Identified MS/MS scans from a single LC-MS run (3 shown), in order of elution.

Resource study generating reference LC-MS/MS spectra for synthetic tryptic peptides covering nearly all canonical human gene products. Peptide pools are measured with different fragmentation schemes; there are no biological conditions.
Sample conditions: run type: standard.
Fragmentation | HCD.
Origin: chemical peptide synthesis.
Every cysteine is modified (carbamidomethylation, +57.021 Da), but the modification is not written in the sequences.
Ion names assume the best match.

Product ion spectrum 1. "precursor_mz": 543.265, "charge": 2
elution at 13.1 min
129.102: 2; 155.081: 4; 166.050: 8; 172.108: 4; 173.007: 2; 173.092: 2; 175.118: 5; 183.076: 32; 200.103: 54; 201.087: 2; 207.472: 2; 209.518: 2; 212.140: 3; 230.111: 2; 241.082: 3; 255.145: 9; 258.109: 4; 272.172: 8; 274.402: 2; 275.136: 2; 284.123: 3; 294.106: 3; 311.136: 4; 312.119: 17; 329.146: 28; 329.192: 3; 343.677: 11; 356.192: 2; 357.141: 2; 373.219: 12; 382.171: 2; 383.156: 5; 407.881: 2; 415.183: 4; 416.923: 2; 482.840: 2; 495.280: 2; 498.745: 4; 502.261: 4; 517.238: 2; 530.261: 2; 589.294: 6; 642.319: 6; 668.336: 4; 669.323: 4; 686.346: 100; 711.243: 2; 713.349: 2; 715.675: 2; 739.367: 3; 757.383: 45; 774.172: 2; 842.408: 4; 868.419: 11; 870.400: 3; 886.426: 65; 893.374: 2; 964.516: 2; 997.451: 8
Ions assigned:
175.118 y1
272.172 y2
373.219 y3
502.261 y4
589.294 y5
686.346 y6
343.677 y6++
757.383 y7
886.426 y8
200.103 b2
329.146 b3
255.145 y2-NH3
356.192 y3-NH3
668.336 y6-H2O
669.323 y6-NH3
739.367 y7-H2O
868.419 y8-H2O
997.451 y9-NH3
498.745 y9-H2O++
183.076 b2-NH3
311.136 b3-H2O
312.119 b3-NH3
382.171 b4-H2O
383.156 b4-NH3
172.108 a2
173.092 int(EA-CO)
201.087 int(EA)
230.111 int(QE-CO)
258.109 int(QE)
415.183 int(PSET)
Suggested sequence: AQEAPSETPR
Confidence: firm

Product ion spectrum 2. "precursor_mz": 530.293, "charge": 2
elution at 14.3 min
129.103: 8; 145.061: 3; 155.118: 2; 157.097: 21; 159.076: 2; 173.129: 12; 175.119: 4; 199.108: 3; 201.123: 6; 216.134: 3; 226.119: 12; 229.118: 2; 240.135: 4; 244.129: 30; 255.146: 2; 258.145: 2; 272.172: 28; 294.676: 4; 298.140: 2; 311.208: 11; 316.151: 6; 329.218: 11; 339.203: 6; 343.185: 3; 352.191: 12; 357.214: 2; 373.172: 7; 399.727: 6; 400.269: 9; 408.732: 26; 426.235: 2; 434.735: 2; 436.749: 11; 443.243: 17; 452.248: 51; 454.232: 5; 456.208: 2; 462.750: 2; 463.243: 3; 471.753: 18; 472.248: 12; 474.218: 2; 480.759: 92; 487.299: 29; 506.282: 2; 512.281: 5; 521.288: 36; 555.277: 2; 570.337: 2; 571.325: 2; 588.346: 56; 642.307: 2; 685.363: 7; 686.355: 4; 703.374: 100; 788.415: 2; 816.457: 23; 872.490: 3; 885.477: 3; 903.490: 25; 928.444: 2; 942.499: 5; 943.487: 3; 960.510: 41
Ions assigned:
175.119 y1
272.172 y2
400.269 y3
487.299 y4
588.346 y5
294.676 y5++
703.374 y6
352.191 y6++
816.457 y7
408.732 y7++
903.490 y8
452.248 y8++
960.510 y9
480.759 y9++
157.097 b2
244.129 b3
357.214 b4
788.415 b8
885.477 b9
443.243 b9++
255.146 y2-NH3
570.337 y5-H2O
571.325 y5-NH3
685.363 y6-H2O
343.185 y6-H2O++
399.727 y7-H2O++
942.499 y9-H2O
943.487 y9-NH3
471.753 y9-H2O++
226.119 b3-H2O
339.203 b4-H2O
454.232 b5-H2O
555.277 b6-H2O
642.307 b7-H2O
129.103 a2
216.134 a3
329.218 a4
521.288 prec-H2O++
145.061 int(GS)
173.129 int(SL-CO)
201.123 int(SL)
229.118 int(LD)
240.135 int(GSL-H2O)
258.145 int(GSL)
298.140 int(SLD-H2O)
316.151 int(SLD)
373.172 int(GSLD)
Suggested sequence: VGSLDTSKPR
Confidence: firm

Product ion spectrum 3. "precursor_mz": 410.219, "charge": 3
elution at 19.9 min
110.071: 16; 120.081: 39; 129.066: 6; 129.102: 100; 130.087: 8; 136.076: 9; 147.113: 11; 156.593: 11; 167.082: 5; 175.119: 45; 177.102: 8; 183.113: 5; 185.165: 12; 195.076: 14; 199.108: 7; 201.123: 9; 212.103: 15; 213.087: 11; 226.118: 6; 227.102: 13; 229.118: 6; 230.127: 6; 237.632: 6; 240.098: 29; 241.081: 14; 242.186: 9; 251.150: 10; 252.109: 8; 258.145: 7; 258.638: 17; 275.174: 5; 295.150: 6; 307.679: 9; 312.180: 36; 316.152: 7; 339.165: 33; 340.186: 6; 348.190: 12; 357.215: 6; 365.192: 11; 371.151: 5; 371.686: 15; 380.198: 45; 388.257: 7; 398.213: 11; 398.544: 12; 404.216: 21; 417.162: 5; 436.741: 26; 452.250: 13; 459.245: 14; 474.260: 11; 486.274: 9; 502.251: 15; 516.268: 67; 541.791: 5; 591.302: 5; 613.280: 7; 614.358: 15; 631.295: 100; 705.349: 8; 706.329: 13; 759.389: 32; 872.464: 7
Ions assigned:
175.119 y1
312.180 y2
156.593 y2++
459.245 y3
230.127 y3++
516.268 y4
258.638 y4++
631.295 y5
316.152 y5++
759.389 y6
380.198 y6++
436.741 y7++
486.274 y8++
295.150 y2-NH3
613.280 y5-H2O
371.686 y6-NH3++
541.791 y9-H2O++
240.098 b2-H2O
241.081 b2-NH3
339.165 b3-H2O
452.250 b4-H2O
348.190 b6-H2O++
404.216 prec-H2O+++
201.123 int(EV-CO)
229.118 int(EV)
242.186 int(LK)
357.215 int(LKD)
110.071 imm(H)
120.081 imm(F)
Suggested sequence: QEVLKDGFHR
Confidence: firm